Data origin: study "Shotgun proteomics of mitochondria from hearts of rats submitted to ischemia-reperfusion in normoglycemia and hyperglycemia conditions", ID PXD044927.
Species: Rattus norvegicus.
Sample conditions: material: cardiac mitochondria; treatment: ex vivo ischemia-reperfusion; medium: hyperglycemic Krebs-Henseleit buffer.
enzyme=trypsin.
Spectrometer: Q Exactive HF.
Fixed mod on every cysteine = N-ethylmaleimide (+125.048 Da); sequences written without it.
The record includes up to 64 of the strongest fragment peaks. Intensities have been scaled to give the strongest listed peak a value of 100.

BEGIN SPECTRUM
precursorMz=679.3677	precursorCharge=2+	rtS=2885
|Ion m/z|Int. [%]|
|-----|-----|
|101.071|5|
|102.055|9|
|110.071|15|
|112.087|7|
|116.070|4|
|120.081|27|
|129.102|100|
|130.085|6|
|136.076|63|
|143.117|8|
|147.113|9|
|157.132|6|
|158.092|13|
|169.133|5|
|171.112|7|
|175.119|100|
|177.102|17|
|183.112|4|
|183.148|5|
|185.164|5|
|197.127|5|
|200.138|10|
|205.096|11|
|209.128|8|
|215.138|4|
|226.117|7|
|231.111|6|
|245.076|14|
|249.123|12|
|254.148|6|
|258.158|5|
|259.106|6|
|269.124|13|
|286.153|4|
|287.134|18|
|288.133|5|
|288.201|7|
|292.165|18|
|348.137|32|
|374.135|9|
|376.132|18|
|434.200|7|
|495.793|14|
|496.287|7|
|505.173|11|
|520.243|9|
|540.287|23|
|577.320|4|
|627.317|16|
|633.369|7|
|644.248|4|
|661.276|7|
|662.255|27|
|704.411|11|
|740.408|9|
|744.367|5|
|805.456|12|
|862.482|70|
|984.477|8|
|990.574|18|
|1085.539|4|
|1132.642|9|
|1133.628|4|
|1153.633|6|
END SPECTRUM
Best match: GFYKGTALTLMR
ID confidence: very strong
Alternative assignments: none
Elemental formula: C62H100N16O16S; Error: -1.1 ppm; Intensity explained: 44%; Cleavages seen: 7 of 11; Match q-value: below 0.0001; Protein: Mitochondrial carnitine/acylcarnitine carrier protein (Slc25a20, P97521); Residues: 167-178; Observed mass: 1356.721 Da
Explained peaks: {"y1": 175.12, "y5": 633.37, "y6": 704.41, "y7": 805.46, "y8": 862.48, "y9": 990.57, "y9++": 495.79, "y10": 1153.63, "y10++": 577.32, "b2": 205.10, "y1-NH3": 158.09, "a2": 177.10, "int. LT-H2O": 197.13, "int. LT": 215.14, "int. YK": 292.17, "immonium R-NH3": 112.09, "immonium F": 120.08, "immonium Y": 136.08}